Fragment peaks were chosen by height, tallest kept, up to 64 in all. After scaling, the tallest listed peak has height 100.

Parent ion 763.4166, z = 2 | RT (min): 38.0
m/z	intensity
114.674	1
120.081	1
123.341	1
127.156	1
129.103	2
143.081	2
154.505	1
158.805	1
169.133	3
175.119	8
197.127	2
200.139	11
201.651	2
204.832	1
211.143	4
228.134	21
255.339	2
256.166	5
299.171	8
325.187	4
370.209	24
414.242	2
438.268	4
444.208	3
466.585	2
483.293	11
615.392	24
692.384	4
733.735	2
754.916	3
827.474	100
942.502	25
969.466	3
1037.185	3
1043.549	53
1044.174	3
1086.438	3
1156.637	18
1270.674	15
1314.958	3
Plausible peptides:
* AAINLTDPDGALAKR	90%
Modifications: none | Mass error: -4.8 ppm | Intensity explained: 86% | Bonds covered: 8 of 14 | Source protein: Dynactin subunit 2 (DCTN2, Q13561) | Residues: 162-176 | Observed mass: 1524.819 Da | Order not shown by the fragments: P8-D9, G10-K14
Explained peaks: 143.081 [b2], 175.119 [y1], 200.139 [int. AK], 228.134 [int. IN], 256.166 [b3], 299.171 [int. AIN], 370.209 [b4], 414.242 [y8++], 444.208 [int. NLTD], 483.293 [b5], 615.392 [y6], 692.384 [y13++], 827.474 [y8], 942.502 [y9], 1043.549 [y10], 1156.637 [y11], 1270.674 [y12]

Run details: The sample under study is from Homo sapiens. The experiment used HCD for fragmentation.